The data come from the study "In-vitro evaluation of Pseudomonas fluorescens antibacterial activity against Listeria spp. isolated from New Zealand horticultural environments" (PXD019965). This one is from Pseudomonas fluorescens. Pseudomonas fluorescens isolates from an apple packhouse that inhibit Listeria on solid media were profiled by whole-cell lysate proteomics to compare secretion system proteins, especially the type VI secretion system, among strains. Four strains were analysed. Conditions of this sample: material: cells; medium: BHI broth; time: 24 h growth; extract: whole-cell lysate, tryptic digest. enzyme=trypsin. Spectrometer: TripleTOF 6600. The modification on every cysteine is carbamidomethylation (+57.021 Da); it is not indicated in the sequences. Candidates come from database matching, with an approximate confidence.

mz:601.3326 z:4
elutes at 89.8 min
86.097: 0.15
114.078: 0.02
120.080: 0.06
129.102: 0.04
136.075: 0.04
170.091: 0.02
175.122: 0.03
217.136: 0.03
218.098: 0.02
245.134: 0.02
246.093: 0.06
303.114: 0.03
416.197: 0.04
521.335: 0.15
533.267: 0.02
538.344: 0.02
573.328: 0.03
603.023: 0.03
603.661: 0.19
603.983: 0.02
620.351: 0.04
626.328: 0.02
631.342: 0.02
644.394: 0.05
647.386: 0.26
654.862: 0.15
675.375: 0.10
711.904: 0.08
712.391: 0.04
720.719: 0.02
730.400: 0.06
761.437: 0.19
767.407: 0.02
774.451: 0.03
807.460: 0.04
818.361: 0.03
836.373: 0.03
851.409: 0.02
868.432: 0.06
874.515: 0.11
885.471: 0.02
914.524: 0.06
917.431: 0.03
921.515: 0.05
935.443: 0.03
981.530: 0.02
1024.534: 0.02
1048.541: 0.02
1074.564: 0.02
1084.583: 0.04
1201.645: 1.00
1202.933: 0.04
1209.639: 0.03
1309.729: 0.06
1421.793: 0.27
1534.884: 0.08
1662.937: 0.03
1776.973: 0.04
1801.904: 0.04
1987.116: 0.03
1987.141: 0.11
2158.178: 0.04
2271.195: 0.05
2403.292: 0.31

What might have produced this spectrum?
* NMGLPINQLIVATNRNDILHR | confident

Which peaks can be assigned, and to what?
y1	175.12
y4	538.34
y6	767.41
y10	1209.64
y11(2+)	654.86
y12	1421.79
y13	1534.88
y14	1662.94
y15	1776.97
y17	1987.12
b2	246.09
b3	303.11
b4	416.20
b6	626.33
b8	868.43
b9	981.53
y20-NH3	2271.20
b8-NH3	851.41
a2	218.10
imm L/I	86.10
Looks chimeric with: MLDLKPADGTLYYFVGSDKLR/4 at m/z 601.32, with b2 245.13, y6 675.38, y8 921.52, y9 1084.58, y16 1801.90